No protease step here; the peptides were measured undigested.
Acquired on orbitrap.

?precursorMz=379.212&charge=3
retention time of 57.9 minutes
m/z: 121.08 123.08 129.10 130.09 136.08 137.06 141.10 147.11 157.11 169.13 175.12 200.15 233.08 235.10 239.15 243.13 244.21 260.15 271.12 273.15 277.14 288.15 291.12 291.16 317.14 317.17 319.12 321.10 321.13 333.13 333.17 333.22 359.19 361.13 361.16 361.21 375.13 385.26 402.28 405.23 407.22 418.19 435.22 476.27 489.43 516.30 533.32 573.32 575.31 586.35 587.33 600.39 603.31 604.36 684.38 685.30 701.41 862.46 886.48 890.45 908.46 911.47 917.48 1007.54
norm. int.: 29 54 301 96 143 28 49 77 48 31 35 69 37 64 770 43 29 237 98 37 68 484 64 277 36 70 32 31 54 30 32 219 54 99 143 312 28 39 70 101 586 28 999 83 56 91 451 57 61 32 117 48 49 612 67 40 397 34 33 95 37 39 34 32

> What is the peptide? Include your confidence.
1. RMFPAMRVK (confident)

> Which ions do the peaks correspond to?
  147.11 y1
  402.28 y3
  533.32 y4
  604.36 y5
  701.41 y6
  288.15 b2
  435.22 b3
  603.31 b5
  890.45 b7
  129.10 y1-18
  130.09 y1-17
  385.26 y3-17
  516.30 y4-17
  587.33 y5-17
  684.38 y6-17
  271.12 b2-17
  418.19 b3-17
  260.15 a2
  407.22 a3
  575.31 a5
  862.46 a7
  359.19 int AMR

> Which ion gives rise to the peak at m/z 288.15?
The ion observed at m/z 288.15 is b2. It represents the first 2 residues (RM), charge 1+.

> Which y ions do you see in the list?
y1, y3, y4, y5 and y6.

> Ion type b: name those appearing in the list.
b2, b3, b5 and b7.

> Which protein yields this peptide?
T-box transcription factor TBX15 (TBX15, Q96SF7), residues 141 to 149; it is shared, with other genes numbering 1.